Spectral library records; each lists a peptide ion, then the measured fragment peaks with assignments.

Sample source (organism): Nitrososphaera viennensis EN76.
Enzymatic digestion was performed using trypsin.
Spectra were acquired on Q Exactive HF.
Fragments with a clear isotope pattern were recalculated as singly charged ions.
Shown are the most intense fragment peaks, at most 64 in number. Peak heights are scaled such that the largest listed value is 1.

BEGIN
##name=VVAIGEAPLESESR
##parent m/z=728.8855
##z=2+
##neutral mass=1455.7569
m/z	rel. int.	label
129.1023	0.023
157.1336	0.117	internal AI-CO
158.9639	0.038
171.1128	0.024	internal VA
171.1492	0.259	a2+
175.1191	0.024	y1+
185.1288	0.039	internal AI
187.0716	0.017	internal GE
199.1442	0.382	b2+
210.2590	0.020
211.1447	0.013	internal PL
225.1604	0.013
239.1757	0.019
242.1503	0.020	internal AIG
258.1084	0.054	internal GEA
262.1507	0.050	y2+
270.1813	0.520	b3+
284.1969	0.021	internal VAI
286.1388	0.015
295.1117	0.018
300.1547	0.024	internal IGE
327.2031	0.017
329.1464	0.015
340.1872	0.011	internal PLE
341.2172	0.027	internal VAIG
343.1984	0.011
355.2708	0.062	a4+
357.1778	0.024
371.1922	0.044	internal AIGE
383.2651	0.017	b4+
425.1566	0.013
428.2157	0.017
442.2307	0.014
442.2664	0.010
444.7254	0.018	y8++
456.2462	0.020
470.2610	0.018
478.2257	0.064	y4+
513.3035	0.010
527.2827	0.022
541.2968	0.014
569.3291	0.018	b6+
594.2998	0.012	y11++
607.2678	0.027	y5+
611.7582	0.067
639.7179	0.017
720.3496	0.026	y6+
800.3813	0.021	y7-NH3+
817.4053	0.708	y7+
888.4424	0.317	y8+
999.4765	0.019	y9-H2O+
1017.4845	0.160	y9+
1056.4968	0.014	y10-H2O+
1057.4884	0.019	y10-NH3+
1074.5070	1.000	y10+
1187.5908	0.218	y11+
1200.5208	0.052
1258.6282	0.320	y12+
1276.4474	0.025
1457.7903	0.040
END
Match confidence: very strong